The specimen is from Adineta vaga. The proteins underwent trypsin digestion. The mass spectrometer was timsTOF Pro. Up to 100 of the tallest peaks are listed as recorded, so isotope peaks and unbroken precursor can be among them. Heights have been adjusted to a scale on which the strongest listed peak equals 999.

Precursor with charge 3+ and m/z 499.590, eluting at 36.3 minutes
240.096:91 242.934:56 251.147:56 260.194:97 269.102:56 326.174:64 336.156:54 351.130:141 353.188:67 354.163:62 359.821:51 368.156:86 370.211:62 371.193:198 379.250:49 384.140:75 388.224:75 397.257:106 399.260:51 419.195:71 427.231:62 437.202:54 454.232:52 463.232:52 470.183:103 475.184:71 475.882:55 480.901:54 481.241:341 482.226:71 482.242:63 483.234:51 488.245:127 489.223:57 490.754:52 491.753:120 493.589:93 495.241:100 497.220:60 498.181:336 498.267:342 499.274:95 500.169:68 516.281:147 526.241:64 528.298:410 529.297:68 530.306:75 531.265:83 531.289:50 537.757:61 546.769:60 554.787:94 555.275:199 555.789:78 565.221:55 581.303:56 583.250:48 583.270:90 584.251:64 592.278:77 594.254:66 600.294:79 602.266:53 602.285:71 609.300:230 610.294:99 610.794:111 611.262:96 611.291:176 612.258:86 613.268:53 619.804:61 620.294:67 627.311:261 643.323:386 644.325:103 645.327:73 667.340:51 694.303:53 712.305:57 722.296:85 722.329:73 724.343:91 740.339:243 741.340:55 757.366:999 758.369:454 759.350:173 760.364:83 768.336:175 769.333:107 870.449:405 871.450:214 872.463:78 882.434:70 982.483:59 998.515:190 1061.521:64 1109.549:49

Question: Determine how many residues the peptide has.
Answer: The peptide has 12 residues.

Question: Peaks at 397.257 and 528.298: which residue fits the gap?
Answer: The separation is 131.041, consistent with methionine (M) at residue mass 131.040.

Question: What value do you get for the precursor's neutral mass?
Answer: That works out to 1495.748 Da: (m/z − 1.00728) × 3.

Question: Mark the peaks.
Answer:
m/z 260.194: y2
m/z 397.257: y3
m/z 528.298: y4
m/z 643.323: y5
m/z 757.366: y6
m/z 870.449: y7
m/z 998.515: y8
m/z 371.193: b3
m/z 627.311: b5
m/z 740.339: y6-NH3
m/z 490.754: y8-H2O^2
m/z 1109.549: y9-NH3
m/z 554.787: y9-H2O^2
m/z 555.275: y9-NH3^2
m/z 619.804: y10-NH3^2
m/z 353.188: b3-H2O
m/z 354.163: b3-NH3
m/z 481.241: b4-H2O
m/z 482.226: b4-NH3
m/z 609.300: b5-H2O
m/z 493.589: precursor-H2O^3
m/z 370.211: int QQL
m/z 497.220: int DMHI
m/z 498.181: int NDMH
m/z 482.242: b4-H2O isotope
m/z 529.297: y4 isotope
m/z 644.325: y5 isotope
m/z 645.327: y5 2nd isotope
m/z 741.340: y6-NH3 isotope
m/z 758.369: y6 isotope
m/z 871.450: y7 isotope

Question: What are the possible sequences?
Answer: QLEQQLNDMHIK (0.99)